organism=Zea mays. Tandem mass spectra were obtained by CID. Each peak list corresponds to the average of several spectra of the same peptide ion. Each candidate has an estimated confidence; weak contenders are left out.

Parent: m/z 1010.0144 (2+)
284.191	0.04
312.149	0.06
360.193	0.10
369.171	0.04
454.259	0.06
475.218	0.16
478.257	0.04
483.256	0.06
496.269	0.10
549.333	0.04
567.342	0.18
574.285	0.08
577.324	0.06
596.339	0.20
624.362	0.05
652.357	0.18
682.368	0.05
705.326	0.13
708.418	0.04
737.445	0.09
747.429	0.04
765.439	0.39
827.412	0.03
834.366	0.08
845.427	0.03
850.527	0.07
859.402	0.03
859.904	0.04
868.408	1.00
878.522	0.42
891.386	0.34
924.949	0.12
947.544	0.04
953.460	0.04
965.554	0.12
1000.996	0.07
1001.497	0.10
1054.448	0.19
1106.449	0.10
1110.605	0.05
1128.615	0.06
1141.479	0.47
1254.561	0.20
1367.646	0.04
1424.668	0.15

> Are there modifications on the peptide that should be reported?
None to report.

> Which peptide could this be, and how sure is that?
LGLPDVGLISYGEMVDQGR
Probability correct: 0.99

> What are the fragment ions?
868.408 → y16++
1141.479 → y10
878.522 → b9
765.439 → b8
891.386 → y8
1254.561 → y11
1054.448 → y9
652.357 → b7
475.218 → y4
1424.668 → y13
705.326 → y6
924.949 → y17++
965.554 → b10
360.193 → y3
496.269 → b5
1001.497 → parent-NH3++
737.445 → a8
574.285 → y5
834.366 → y7
1000.996 → parent-H2O++
850.527 → a9
577.324 → b6-H2O
1128.615 → b11
312.149 → internal-PDV
1110.605 → b11-H2O
624.362 → a7
478.257 → b5-H2O
1367.646 → y12
284.191 → b3
369.171 → internal-PDVG
859.904 → y16-H2O++ M+1
953.460 → y18++
747.429 → b8-H2O
947.544 → b10-H2O
859.402 → y16-H2O++